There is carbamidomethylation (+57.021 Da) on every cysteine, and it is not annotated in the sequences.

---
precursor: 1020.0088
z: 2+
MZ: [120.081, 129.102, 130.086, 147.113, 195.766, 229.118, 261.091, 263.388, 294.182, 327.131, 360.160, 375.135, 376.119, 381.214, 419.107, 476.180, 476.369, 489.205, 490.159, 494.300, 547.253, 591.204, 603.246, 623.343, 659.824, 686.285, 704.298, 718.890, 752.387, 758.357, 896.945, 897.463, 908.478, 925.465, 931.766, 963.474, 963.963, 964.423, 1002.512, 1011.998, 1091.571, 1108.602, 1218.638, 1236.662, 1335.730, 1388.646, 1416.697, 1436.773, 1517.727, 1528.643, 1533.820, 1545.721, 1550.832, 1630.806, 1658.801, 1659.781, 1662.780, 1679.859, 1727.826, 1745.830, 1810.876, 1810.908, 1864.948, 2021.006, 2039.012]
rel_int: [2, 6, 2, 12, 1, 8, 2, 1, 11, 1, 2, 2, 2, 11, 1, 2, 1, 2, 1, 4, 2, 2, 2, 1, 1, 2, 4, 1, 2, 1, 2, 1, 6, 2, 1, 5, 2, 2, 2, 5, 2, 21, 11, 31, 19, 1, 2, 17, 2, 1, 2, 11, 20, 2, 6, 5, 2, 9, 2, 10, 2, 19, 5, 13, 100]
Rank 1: IDMENTVQSLREELSFK
Est. probability: 99%
Modifications: none
Precursor mass error: -0.5 ppm
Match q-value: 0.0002
Observed mass: 2038.003 Da
What each peak is: 147.113 = y1+, 294.182 = y2+, 381.214 = y3+, 494.300 = y4+, 623.343 = y5+, 752.387 = y6+, 908.478 = y7+, 1108.602 = y9+, 1236.662 = y10+, 1335.730 = y11+, 1436.773 = y12+, 718.890 = y12++, 1550.832 = y13+, 1679.859 = y14+, 1810.908 = y15+, 963.474 = y16++, 229.118 = b2+, 360.160 = b3+, 489.205 = b4+, 603.246 = b5+, 704.298 = b6+, 1416.697 = b12+, 1545.721 = b13+, 1658.801 = b14+, 1745.830 = b15+, 129.102 = y1-H2O+, 130.086 = y1-NH3+, 1091.571 = y9-NH3+, 1218.638 = y10-H2O+, 1533.820 = y13-NH3+, 896.945 = y15-H2O++, 686.285 = b6-H2O+, 1727.826 = b15-H2O+, 1517.727 = a13+, 1630.806 = a14+, 2039.012 = precursor+, 261.091 = int. ME, 375.135 = int. MEN, 376.119 = int. DME, 476.180 = int. MENT, 490.159 = int. DMEN, 120.081 = F immonium

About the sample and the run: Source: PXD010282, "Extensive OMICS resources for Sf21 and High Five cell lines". The study covers Spodoptera frugiperda and Trichoplusia ni. Recorded for this sample: strain: High Five; material: cells; extract: tryptic peptides, high pH reversed-phase prefractionated; method: MaxQuant Andromeda peak list, HCD FTMS. Protein cleavage by trypsin. Fragments with a clear isotope pattern were recalculated as singly charged ions.